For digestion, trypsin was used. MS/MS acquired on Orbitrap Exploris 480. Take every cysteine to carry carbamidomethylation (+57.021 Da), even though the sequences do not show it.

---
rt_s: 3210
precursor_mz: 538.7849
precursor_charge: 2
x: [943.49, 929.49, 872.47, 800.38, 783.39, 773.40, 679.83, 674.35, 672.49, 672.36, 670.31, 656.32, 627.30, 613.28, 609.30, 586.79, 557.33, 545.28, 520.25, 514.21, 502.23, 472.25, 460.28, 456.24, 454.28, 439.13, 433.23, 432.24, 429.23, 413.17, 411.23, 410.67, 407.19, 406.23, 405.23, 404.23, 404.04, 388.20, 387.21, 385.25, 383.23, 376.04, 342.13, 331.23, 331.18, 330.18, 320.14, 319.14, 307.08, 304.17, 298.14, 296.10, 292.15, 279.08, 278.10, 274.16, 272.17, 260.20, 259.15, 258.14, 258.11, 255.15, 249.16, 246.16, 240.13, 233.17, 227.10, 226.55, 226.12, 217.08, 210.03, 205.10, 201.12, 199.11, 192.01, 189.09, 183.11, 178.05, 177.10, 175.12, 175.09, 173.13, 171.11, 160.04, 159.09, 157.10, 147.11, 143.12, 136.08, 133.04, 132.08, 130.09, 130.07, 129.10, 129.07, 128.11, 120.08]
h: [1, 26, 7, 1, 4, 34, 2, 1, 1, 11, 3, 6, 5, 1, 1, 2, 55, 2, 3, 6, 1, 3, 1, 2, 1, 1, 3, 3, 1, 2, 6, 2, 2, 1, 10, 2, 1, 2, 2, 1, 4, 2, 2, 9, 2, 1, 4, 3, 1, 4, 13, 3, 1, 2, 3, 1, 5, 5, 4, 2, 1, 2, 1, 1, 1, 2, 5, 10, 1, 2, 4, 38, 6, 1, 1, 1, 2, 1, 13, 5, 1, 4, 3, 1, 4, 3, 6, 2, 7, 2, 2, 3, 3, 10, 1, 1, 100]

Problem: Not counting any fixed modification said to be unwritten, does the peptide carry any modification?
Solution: None to report.

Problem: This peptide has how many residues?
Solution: Length: 10 residues.

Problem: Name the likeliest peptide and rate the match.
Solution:
- FGVTDPEALK	very high

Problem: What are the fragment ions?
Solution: 120.08 = immonium F; 129.10 = y1-H2O; 130.09 = y1-NH3; 147.11 = y1; 157.10 = internal GV; 173.13 = internal VT-CO; 177.10 = a2; 183.11 = internal VT-H2O; 189.09 = internal TD-CO; 199.11 = internal PE-CO; 201.12 = internal VT; 205.10 = b2; 217.08 = internal TD; 227.10 = internal PE; 240.13 = internal GVT-H2O; 258.14 = internal GVT; 260.20 = y2; 298.14 = internal PEA; 304.17 = b3; 331.23 = y3; 342.13 = internal DPE; 387.21 = y7 2+; 411.23 = internal PEAL; 413.17 = internal DPEA; 456.24 = y9-H2O 2+; 460.28 = y4; 502.23 = b5-H2O; 557.33 = y5; 672.36 = y6; 773.40 = y7; 872.47 = y8; 929.49 = y9

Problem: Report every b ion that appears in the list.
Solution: b2 and b3.